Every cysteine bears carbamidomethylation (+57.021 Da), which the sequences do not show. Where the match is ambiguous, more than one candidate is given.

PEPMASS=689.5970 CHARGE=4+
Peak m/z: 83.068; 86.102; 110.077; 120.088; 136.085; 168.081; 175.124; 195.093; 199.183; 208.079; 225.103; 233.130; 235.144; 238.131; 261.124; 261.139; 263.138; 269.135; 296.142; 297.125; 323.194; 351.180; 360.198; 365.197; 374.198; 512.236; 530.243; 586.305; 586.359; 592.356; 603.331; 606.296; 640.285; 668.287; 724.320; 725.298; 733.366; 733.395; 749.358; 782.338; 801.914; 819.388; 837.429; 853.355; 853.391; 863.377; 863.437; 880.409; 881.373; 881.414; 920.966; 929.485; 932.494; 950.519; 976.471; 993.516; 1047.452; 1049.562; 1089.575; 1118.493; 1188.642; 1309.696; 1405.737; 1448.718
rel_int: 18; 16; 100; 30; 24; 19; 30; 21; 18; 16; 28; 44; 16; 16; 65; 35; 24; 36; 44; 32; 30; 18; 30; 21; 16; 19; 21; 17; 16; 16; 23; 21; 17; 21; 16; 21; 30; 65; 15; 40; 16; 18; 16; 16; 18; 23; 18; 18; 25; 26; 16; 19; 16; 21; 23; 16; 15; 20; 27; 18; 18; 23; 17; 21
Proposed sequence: QGGAFSHGGVPSAHPYVLLNYTGNRR
Conf.: probable, 90%
Modifications: none
Formula: C122H183N39O35
Precursor error: -5.4 ppm
Matched intensity: 42%
Bonds covered: 8 of 25
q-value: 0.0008
Measured neutral mass: 2754.359 Da
Peak identities: y1+ +R = 175.124, y5+ = 603.331, y7+ +NY = 880.409, y8+ +L = 993.516, y12++ = 733.395, y13++ +H = 801.914, y14++ +A = 837.429, y16++ +PS = 929.485, y5-NH3+ = 586.305, y6-NH3+ = 749.358, y7-NH3+ = 863.437, y8-NH3+ = 976.471, y9-NH3+ = 1089.575, y10-NH3+ = 1188.642, y12-NH3+ = 1448.718, y16-NH3++ = 920.966, b2-H2O+ = 168.081, b3-H2O+ = 225.103, b4-H2O+ = 296.142, b4-NH3+ = 297.125, b6-H2O+ = 530.243, b7-NH3+ = 668.287, b8-H2O+ = 724.320, b8-NH3+ = 725.298, b9-NH3+ = 782.338, b10-NH3+ = 881.373, int. HGGV = 351.180, int. PYVLL = 586.359

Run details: Experimental condition: organism: Helicobacter pylori. The digest was prepared with trypsin.